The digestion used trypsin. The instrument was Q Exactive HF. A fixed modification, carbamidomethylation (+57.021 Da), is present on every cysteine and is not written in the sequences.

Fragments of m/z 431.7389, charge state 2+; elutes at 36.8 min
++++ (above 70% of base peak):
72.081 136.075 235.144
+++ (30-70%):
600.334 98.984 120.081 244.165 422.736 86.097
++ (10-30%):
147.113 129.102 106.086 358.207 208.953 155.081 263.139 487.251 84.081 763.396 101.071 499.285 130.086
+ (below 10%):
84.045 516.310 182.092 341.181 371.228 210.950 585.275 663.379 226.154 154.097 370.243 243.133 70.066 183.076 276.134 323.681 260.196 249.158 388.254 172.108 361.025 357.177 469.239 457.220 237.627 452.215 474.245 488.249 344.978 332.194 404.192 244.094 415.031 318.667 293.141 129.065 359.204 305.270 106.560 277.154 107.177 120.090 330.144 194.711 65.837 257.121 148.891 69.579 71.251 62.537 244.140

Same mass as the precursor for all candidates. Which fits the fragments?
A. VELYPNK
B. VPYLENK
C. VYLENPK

Option C. Matched b and y fragment ions: 3 for A, 2 for B and 7 for C.

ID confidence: 0.99
What each peak is: 147.11 y(1); 244.17 y(2); 358.21 y(3); 487.25 y(4); 600.33 y(5); 763.40 y(6); 263.14 b(2); 129.10 y(1)-H2O; 130.09 y(1)-NH3; 226.15 y(2)-H2O; 341.18 y(3)-NH3; 469.24 y(4)-H2O; 235.14 a(2); 243.13 internal LE; 244.09 internal EN; 249.16 internal YL-CO; 277.15 internal YL; 357.18 internal LEN; 70.07 imm. P; 72.08 imm. V; 84.05 imm. E-H2O; 84.08 imm. K-NH3; 86.10 imm. L/I; 136.08 imm. Y